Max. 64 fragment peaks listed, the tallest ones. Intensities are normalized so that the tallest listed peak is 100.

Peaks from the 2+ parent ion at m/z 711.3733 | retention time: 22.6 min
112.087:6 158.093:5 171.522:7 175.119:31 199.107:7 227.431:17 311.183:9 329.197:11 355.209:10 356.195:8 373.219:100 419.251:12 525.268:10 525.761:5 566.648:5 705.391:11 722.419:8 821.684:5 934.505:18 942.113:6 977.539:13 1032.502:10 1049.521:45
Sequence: (itraq8)-NFRPDDPTR 98%
Elemental formula: C54[13C]7H96N19[15N]O19
Calculated monoisotopic mass: 1420.7366 Da
Matched intensity: 78%
Backbone bonds with an ion: 5 of 8
Neutral mass: 1420.732 Da
Residues whose order the peaks leave open: F2-R3, P4-D5, P7-T8
Labelled peaks: y1 = 175.119 | y3 = 373.219 | b1 = 419.251 | b3 = 722.419 | b5 = 934.505 | b6 = 1049.521 | b6 2+ = 525.268 | y1-NH3 = 158.093 | y3-H2O = 355.209 | y3-NH3 = 356.195 | b3-NH3 = 705.391 | b6-NH3 = 1032.502 | internal PT = 199.107 | R-NH3 immonium = 112.087

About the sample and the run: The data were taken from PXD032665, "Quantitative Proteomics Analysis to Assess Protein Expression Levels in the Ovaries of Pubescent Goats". The sample was prepared from Capra hircus. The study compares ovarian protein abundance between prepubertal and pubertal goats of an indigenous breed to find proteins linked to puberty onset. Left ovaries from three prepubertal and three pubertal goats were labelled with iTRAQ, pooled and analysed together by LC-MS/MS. Recorded for this sample: strain: Anhui white goat; material: ovary; itraq mix: prepubertal and pubertal ovaries. Proteolysis was carried out with trypsin. Analysis was carried out on Q Exactive HF.